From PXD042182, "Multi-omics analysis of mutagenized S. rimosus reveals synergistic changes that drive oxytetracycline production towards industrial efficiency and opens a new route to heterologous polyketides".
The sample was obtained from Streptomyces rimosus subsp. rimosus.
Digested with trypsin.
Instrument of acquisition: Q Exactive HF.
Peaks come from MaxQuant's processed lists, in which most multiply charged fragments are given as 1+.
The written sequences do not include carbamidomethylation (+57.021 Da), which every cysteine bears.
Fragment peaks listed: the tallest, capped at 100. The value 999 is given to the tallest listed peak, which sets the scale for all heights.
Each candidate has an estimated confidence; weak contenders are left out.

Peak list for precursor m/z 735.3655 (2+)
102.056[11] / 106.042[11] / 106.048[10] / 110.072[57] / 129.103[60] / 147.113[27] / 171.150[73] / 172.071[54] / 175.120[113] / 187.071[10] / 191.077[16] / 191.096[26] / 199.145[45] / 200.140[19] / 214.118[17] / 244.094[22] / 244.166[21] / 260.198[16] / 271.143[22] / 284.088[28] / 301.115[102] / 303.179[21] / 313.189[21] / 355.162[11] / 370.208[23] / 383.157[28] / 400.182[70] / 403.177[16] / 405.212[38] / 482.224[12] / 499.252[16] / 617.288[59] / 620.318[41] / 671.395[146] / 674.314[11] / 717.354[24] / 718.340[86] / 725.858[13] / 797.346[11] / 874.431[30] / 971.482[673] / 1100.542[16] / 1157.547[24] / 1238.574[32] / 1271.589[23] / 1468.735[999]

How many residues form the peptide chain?
It has 14 residues.

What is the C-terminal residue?
Arginine, R.

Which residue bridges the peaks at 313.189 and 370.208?
Observed difference: 57.019. Matching residue: glycine (G). Residue mass: 57.021.

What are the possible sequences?
VVNGEPGVTPDTER [99%]

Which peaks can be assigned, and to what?
175.12: y1+ +R | 405.21: y3+ +TE | 617.29: y5+ +PD | 718.34: y6+ +T | 874.43: y8+ +GV | 971.48: y9+ +P | 1157.55: y11+ +GE | 1271.59: y12+ +N | 199.15: b2+ +VV | 313.19: b3+ +N | 370.21: b4+ +G | 499.25: b5+ +E | 482.22: b5-NH3+ | 171.15: a2+ | 271.14: internal VNG | 301.12: internal NGE | 400.18: internal VNGE | 102.06: immonium E

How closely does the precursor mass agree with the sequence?
Referenced to the computed m/z of 735.3652, the error is +0.4 ppm.

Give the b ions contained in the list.
b2, b3, b4 and b5.

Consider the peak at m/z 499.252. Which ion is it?
At m/z 499.252: b5+, corresponding to the first 5 residues (VVNGE), charge 1+.